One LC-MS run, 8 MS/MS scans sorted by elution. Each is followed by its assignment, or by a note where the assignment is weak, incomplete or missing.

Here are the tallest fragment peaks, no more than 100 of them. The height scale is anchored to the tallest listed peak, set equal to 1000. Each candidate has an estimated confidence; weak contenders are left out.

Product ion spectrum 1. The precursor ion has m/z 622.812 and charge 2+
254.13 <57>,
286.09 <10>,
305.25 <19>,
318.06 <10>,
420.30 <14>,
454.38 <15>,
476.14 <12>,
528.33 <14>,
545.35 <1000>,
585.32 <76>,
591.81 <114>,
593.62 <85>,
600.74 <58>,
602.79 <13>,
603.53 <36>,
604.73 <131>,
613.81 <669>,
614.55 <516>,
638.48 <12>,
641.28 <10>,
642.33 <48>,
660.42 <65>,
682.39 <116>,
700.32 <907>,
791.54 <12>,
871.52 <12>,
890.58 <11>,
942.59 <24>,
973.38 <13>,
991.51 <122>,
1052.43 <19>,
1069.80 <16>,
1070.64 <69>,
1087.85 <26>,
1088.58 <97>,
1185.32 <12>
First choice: RPTVMN[Deamidated]GGGAQR
Chance of being right: 0.99
Could also be: nothing close
Mods: deamidation on N6; Precursor neutral mass: 1243.609 Da
Assigned peaks: y6 at 545.35; y7 at 660.42; y10 at 991.51; y11 at 1088.58; b2 at 254.13; b5 at 585.32; b6 at 700.32; b10 at 942.59; y7-18 at 642.33; b6-18 at 682.39; prec-18(2+) at 613.81

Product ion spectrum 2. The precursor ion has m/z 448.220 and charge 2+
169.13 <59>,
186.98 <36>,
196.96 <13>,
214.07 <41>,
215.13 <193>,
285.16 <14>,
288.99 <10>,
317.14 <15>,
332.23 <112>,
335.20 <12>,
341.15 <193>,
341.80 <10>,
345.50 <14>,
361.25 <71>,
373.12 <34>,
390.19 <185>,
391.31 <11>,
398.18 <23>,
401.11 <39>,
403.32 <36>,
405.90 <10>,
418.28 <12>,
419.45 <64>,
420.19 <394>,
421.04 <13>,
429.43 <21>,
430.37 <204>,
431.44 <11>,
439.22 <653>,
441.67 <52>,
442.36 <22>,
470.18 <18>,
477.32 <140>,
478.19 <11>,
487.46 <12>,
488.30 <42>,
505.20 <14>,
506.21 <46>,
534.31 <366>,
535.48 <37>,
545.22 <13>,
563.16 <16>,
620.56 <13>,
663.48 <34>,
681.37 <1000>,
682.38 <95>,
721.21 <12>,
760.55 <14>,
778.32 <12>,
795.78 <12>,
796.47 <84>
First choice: VN[Deamidated]FGSGGTR
Chance of being right: 0.85
Could also be: VNFGSGGTR at M+1 (0.10)
Mods: deamidation on N2; Precursor neutral mass: 894.425 Da
Assigned peaks under the best match: y4 at 390.19; y5 at 477.32; y6 at 534.31; y7 at 681.37; y7(2+) at 341.15; y8 at 796.47; b2 at 215.13; b5 at 506.21; y7-18 at 663.48; y7-18(2+) at 332.23; b4-18 at 401.11; b5-18 at 488.30; prec-18(2+) at 439.22; y4 iso1 at 391.31; y5 iso1 at 478.19; y6 iso1 at 535.48; y7 iso1 at 682.38

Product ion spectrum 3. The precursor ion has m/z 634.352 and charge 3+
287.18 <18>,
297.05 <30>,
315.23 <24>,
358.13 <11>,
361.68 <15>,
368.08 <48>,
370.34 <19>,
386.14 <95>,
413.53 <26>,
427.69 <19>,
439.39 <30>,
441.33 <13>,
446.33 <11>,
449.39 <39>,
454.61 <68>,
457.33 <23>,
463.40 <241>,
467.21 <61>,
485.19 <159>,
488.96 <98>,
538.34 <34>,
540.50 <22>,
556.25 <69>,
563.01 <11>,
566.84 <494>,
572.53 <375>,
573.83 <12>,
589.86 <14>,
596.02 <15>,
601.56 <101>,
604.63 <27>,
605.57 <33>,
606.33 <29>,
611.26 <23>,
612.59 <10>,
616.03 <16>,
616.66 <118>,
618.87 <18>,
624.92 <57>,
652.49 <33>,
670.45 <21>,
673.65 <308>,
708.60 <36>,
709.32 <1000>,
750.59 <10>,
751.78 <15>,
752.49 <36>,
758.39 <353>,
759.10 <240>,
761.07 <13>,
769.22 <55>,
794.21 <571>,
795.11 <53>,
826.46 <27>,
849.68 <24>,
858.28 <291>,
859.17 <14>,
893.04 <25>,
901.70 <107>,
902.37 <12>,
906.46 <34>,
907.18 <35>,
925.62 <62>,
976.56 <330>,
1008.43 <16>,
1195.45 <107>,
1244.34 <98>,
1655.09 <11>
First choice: VSQAVANVRPGSSPAVYAK
Chance of being right: 0.99
Could also be: nothing close
Mods: none; Precursor neutral mass: 1900.034 Da
Assigned peaks: y10 at 976.56; y10(2+) at 488.96; y11(2+) at 566.84; y12(2+) at 616.66; y13(2+) at 673.65; y13(3+) at 449.39; y14(2+) at 709.32; y15(2+) at 758.39; y16(2+) at 794.21; y17(2+) at 858.28; y17(3+) at 572.53; y18(2+) at 901.70; y18(3+) at 601.56; b3 at 315.23; b4 at 386.14; b5 at 485.19; b6 at 556.25; b7 at 670.45; b8 at 769.22; b9 at 925.62; b9(2+) at 463.40; b11(2+) at 540.50; b3-18 at 297.05; b6-18 at 538.34

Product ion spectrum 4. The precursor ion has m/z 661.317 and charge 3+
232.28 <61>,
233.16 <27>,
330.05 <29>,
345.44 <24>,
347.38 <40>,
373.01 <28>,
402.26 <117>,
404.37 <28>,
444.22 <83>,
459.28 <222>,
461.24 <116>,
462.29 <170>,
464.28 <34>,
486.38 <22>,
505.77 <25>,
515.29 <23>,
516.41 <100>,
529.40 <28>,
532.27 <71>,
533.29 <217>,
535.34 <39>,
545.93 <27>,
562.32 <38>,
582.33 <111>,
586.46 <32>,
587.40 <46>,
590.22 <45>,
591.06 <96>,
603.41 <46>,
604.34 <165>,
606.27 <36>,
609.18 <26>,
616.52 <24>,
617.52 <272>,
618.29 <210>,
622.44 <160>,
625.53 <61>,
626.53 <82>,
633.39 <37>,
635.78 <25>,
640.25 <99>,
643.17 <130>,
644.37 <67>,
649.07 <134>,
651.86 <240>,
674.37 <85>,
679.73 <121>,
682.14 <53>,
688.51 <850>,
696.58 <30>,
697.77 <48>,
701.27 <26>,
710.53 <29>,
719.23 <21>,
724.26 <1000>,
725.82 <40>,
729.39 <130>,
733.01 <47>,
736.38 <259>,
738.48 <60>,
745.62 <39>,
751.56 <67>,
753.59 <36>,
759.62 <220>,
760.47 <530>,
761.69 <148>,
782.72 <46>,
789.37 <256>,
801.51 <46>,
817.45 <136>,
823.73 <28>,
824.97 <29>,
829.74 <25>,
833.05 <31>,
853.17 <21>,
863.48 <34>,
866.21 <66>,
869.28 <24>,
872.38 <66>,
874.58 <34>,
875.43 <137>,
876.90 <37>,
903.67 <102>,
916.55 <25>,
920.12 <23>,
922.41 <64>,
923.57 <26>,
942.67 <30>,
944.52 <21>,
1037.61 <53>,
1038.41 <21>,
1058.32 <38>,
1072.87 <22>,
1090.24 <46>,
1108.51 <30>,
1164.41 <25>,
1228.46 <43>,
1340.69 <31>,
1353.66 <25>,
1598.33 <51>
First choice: GGDSSAAAAAADGGRGSYGGLGR at M+1
Chance of being right: 0.99
Could also be: nothing close
Mods: none; Precursor neutral mass: 1980.929 Da (M+1 peak)
Assigned peaks: y2 at 232.28; y3 at 345.44; y4 at 402.26; y5 at 459.28; y6 at 622.44; y18(2+) at 789.37; y19(2+) at 833.05; b5 at 404.37; b8 at 617.52; b9 at 688.51; b10 at 759.62; b21(2+) at 875.43; y6-18 at 604.34

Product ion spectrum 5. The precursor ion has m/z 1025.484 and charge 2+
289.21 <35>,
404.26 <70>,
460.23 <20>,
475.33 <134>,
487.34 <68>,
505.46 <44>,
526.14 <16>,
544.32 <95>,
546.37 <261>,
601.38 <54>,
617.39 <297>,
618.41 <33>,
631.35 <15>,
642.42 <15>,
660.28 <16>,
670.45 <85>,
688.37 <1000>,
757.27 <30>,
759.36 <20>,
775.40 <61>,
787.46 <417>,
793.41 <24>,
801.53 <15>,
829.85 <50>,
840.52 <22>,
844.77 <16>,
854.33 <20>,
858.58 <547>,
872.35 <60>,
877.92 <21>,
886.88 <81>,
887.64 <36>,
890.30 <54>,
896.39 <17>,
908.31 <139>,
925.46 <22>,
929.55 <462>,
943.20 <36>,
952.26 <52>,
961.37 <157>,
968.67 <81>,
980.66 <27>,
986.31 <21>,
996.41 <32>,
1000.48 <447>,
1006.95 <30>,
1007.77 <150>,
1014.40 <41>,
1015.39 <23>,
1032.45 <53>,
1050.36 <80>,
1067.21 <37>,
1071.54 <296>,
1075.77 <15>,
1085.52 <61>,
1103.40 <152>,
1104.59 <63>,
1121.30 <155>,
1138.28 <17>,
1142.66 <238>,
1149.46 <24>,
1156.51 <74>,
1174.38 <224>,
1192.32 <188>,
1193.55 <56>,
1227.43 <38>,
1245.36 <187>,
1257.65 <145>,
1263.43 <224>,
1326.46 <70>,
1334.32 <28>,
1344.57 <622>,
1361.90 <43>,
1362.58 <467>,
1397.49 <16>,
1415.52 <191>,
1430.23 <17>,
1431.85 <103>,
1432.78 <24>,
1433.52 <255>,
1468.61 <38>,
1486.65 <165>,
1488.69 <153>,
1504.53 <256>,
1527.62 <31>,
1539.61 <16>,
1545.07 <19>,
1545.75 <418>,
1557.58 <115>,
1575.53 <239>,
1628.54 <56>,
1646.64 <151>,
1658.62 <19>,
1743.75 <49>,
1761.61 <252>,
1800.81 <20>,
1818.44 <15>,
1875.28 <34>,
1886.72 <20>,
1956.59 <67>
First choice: GGYGGLGRGGDSGAGAAAAAADGGR at M+1
Chance of being right: 0.95
Could also be: nothing close
Mods: none; Precursor neutral mass: 2048.953 Da (M+1 peak)
Assigned peaks: y3 at 289.21; y4 at 404.26; y5 at 475.33; y6 at 546.37; y7 at 617.39; y8 at 688.37; y9 at 759.36; y22(2+) at 886.88; b6 at 505.46; b9 at 775.40; b17 at 1361.90; y8-18 at 670.45; y14-17 at 1085.52; y16-17 at 1257.65; y19-17 at 1527.62; b6-18 at 487.34; b7-18 at 544.32; b9-18 at 757.27; b11-18 at 929.55; b17-17 at 1344.57; b18-17 at 1415.52; b19-17 at 1486.65; b20-17 at 1557.58; b22-17 at 1743.75; b23-17 at 1800.81; y7 iso1 at 618.41

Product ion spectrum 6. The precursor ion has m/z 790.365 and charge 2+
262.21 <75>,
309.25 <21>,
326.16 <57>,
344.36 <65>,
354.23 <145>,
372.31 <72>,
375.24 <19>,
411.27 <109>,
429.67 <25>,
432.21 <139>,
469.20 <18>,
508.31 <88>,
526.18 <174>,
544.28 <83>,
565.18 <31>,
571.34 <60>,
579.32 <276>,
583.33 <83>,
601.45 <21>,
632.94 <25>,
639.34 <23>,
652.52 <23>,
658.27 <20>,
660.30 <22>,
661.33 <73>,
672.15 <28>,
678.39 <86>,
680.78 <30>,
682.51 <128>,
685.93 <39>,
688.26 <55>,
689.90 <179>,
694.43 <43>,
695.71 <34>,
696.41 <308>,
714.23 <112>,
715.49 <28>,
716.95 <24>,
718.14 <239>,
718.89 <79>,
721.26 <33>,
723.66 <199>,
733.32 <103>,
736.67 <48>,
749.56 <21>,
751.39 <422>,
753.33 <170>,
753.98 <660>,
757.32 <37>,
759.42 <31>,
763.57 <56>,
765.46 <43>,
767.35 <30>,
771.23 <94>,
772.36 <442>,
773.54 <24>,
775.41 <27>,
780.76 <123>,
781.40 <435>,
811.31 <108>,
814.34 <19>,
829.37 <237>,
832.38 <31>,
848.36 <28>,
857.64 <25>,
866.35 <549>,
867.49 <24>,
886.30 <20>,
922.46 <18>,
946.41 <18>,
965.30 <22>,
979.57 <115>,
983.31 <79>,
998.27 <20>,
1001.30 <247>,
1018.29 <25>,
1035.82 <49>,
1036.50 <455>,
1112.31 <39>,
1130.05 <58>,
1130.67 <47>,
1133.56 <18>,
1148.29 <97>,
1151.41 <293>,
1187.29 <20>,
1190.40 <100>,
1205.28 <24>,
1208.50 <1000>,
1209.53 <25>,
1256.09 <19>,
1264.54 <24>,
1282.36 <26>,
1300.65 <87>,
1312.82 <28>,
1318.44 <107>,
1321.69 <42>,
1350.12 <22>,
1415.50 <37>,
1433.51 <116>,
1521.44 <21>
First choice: GGSGLGDGLDGDFGLDK
Chance of being right: 0.99
Could also be: nothing close
Mods: none; Precursor neutral mass: 1578.715 Da
Assigned peaks: y2 at 262.21; y3 at 375.24; y4 at 432.21; y5 at 579.32; y6 at 694.43; y7 at 751.39; y8 at 866.35; y9 at 979.57; y10 at 1036.50; y11 at 1151.41; y12 at 1208.50; y13 at 1321.69; y13(2+) at 661.33; y14(2+) at 689.90; b5 at 372.31; b7 at 544.28; b9 at 714.23; b10 at 829.37; b11 at 886.30; b12 at 1001.30; b13 at 1148.29; b14 at 1205.28; b15 at 1318.44; b16 at 1433.51; y8-18 at 848.36; y11-18 at 1133.56; y12-18 at 1190.40; b5-18 at 354.23; b6-18 at 411.27; b7-18 at 526.18; b8-18 at 583.33; b9-18 at 696.41; b10-18 at 811.31; b12-18 at 983.31; b15-18 at 1300.65; b16-18 at 1415.50; y7-18 or y15(2+) at 733.32; prec-18(2+) at 781.40; y8 iso1 at 867.49; y12 iso1 at 1209.53

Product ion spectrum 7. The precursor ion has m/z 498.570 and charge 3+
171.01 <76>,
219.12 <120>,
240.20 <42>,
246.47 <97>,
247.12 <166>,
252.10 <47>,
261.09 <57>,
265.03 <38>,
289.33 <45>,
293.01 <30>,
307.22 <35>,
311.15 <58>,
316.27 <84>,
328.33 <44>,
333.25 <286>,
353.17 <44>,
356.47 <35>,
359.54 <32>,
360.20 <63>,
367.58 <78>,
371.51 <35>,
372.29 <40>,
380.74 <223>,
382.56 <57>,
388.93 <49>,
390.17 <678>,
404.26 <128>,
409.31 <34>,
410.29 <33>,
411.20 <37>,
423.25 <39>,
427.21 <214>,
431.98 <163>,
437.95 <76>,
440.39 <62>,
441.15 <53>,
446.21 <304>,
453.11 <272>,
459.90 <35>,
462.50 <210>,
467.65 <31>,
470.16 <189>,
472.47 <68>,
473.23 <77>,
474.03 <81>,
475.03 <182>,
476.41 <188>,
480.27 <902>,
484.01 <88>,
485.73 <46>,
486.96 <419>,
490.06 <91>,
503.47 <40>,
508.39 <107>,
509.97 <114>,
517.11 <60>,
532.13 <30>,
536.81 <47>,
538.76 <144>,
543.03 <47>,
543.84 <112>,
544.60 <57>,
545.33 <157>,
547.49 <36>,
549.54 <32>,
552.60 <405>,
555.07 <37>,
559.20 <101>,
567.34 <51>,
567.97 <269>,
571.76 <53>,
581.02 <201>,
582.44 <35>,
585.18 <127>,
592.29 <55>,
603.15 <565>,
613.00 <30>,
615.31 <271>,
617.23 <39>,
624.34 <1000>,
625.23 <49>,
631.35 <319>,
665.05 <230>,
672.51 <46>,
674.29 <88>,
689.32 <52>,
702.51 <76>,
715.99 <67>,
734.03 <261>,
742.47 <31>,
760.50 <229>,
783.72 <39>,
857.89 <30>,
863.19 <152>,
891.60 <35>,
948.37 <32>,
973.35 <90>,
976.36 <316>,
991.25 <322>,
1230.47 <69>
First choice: unknown
Precursor neutral mass: 1492.688 Da

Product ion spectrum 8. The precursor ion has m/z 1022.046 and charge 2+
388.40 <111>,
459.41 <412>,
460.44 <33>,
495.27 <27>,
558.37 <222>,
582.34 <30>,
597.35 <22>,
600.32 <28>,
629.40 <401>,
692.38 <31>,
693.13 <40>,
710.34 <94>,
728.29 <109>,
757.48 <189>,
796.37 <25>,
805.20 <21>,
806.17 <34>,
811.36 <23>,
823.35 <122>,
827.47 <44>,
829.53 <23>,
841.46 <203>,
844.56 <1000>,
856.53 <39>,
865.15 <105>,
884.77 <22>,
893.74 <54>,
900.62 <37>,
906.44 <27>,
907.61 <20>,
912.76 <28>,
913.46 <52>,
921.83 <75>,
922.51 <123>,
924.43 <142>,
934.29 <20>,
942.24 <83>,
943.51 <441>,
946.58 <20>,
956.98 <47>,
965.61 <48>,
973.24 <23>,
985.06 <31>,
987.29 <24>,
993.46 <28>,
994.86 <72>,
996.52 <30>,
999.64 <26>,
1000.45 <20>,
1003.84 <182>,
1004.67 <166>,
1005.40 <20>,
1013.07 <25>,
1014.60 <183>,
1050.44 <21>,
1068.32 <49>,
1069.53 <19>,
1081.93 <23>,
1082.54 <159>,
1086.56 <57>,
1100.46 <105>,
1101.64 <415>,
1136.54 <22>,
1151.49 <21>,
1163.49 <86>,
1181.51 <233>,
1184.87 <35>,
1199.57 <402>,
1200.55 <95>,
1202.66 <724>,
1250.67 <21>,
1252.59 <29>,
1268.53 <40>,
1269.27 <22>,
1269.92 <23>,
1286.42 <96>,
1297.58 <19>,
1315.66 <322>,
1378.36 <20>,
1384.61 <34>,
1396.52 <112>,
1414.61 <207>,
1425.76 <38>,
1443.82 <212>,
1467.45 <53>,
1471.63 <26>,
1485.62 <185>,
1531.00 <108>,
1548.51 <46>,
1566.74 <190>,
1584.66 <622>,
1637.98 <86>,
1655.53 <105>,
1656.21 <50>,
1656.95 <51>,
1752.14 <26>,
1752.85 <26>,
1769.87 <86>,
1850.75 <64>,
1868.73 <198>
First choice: ISGGPTSQITSAVSQAVANVR
Chance of being right: 0.99
Could also be: nothing close
Mods: none; Precursor neutral mass: 2042.077 Da
Assigned peaks: y3 at 388.40; y4 at 459.41; y5 at 558.37; y6 at 629.40; y7 at 757.48; y8 at 844.56; y9 at 943.51; y10 at 1014.60; y11 at 1101.64; y12 at 1202.66; y13 at 1315.66; y14 at 1443.82; y15 at 1531.00; y17(2+) at 865.15; y20(2+) at 965.61; b7 at 600.32; b8 at 728.29; b9 at 841.46; b12 at 1100.46; b13 at 1199.57; b15 at 1414.61; b17 at 1584.66; b19 at 1769.87; y8-17 at 827.47; y10-18 at 996.52; y14-18 at 1425.76; b6-18 at 495.27; b7-18 at 582.34; b8-18 at 710.34; b9-18 at 823.35; b10-18 at 924.43; b12-18 at 1082.54; b17-18 at 1566.74; b18-18 at 1637.98; b19-17 at 1752.85; prec-18(2+) at 1013.07; y4 iso1 at 460.44; b13 iso1 at 1200.55

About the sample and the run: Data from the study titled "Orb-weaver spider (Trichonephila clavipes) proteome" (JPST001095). The sample was sourced from Trichonephila clavipes. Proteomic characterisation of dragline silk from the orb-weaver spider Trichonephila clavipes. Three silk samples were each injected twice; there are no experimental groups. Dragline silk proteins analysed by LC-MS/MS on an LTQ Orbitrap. Recorded for this sample: material: dragline silk. Proteolysis: trypsin. Instrument = LTQ Orbitrap. Fragment m/z values are accurate only to about 0.5.